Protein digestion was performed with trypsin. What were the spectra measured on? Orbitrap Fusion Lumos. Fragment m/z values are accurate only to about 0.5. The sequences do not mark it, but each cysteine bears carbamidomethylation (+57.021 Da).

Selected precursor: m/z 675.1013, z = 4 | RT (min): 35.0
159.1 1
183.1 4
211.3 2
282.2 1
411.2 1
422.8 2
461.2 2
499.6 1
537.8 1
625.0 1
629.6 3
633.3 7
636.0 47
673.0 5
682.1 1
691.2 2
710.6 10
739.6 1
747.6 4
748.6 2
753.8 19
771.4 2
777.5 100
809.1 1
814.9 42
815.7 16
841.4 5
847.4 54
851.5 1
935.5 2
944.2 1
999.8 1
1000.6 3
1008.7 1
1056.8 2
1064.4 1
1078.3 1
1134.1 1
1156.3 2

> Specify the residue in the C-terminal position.
Arginine, written R.

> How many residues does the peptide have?
It has 24 residues.

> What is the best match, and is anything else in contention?
1. SAPLAEIEFEDDDRRLVLAPEGVR [0.99]

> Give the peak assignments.
y(12)³⁺ 461.2; y(11)²⁺ 633.3; y(17)³⁺ 673.0; y(12)²⁺ 691.2; y(18)³⁺ 710.6; y(19)³⁺ 753.8; y(20)³⁺ 777.5; y(21)³⁺ 814.9; y(22)³⁺ 847.4